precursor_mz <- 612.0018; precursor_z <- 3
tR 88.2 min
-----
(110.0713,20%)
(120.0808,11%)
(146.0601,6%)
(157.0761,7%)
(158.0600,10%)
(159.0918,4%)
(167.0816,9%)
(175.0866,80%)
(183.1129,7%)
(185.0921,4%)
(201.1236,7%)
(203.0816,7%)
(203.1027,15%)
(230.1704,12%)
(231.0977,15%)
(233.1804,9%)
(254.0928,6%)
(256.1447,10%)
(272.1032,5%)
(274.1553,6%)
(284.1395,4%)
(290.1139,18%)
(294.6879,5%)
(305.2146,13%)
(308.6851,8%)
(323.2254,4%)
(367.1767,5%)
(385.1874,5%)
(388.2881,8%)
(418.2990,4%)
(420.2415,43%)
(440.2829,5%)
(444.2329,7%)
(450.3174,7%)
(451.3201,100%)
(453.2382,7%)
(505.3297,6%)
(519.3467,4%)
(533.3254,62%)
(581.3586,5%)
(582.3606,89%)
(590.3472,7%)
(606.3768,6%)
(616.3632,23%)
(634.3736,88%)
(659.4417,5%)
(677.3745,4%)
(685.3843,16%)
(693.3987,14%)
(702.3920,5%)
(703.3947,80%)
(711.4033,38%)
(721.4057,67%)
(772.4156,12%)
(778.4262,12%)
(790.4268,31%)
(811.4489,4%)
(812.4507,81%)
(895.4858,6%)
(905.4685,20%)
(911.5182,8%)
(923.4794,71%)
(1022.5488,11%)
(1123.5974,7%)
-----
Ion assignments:
- imm(W), 159.0918
- VT-H2O internal, 183.1129
- VT internal, 201.1236
- TE-CO internal, 203.1027
- TE internal, 231.0977
- SW[+15.9949]-H2O internal, 272.1032
- SW[+15.9949] internal, 290.1139
- whole tag, 305.2146
- b1, 420.2415
- y1, 451.3201
- a2, 505.3297
- b2, 533.3254
- y2, 582.3606
- a3, 606.3768
- b3-H2O, 616.3632
- b3, 634.3736
- y3-H2O, 693.3987
- b4-H2O, 703.3947
- y3, 711.4033
- b4, 721.4057
- y4, 812.4507
- a5, 895.4858
- b5-H2O, 905.4685
- y5, 911.5182
- b5, 923.4794
- b6, 1022.5488
- b7, 1123.5974
Ranked matches:
  [+304.2071]-DLTSW[+15.9949]VTEMK[+304.2071] - high, 90%
PTMs: a TMTpro tag on the N-terminus, oxidation on W5 and a TMTpro tag on K10
Calculated monoisotopic mass: 1832.9839 Da
Precursor mass error: -0.2 ppm
Bond coverage: 9 of 9
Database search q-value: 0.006

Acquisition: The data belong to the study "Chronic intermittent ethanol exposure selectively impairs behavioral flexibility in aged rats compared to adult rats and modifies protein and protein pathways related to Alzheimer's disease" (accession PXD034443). Material from Rattus norvegicus was analysed. Recorded for this sample: material: hippocampus; time: young adult (8 weeks old at start); tmt mix: ethanol gavage and water gavage rats; fraction: 5. Protein cleavage by trypsin. The data come from Q Exactive HF.